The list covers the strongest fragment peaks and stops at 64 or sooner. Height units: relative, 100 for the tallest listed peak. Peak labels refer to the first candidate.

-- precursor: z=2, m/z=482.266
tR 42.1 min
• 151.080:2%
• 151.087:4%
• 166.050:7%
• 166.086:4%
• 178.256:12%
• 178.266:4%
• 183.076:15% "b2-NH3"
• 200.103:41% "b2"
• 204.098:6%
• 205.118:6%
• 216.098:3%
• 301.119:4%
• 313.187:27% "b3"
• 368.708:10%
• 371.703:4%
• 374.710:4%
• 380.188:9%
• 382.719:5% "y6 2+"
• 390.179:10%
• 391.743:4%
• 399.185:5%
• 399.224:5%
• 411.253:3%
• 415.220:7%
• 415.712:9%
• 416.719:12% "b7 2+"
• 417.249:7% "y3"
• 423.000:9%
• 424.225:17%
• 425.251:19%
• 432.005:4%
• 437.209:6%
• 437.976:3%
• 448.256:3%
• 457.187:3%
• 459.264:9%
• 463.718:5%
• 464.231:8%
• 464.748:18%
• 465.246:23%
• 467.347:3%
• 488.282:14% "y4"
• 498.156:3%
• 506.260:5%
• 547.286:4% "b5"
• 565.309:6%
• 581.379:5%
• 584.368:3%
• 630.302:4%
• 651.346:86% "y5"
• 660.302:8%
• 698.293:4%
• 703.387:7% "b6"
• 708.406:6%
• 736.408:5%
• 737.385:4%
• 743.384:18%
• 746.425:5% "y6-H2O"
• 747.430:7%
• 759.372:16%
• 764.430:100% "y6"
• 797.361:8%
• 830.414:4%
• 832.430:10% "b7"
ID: AQIYAREI - very strong
Chemical formula: C43H70N12O13
Calculated monoisotopic mass: 962.5185 Da
Explained intensity: 48%
Bonds covered: 6 of 7
Source protein: GDH/6PGL endoplasmic bifunctional protein (H6PD, O95479)
Residues: 670-677
Order not fixed by the main ion series: A1-Q2

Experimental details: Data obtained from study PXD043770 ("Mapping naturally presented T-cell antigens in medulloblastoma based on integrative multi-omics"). Source species: Homo sapiens. Sample conditions: material: brain tumor tissue; clinical group: medulloblastoma; extract: HLA class I immunoprecipitation (W6/32). The peptides were analyzed without enzymatic digestion. The spectra come from Orbitrap Fusion Lumos, and fragmentation was by CID.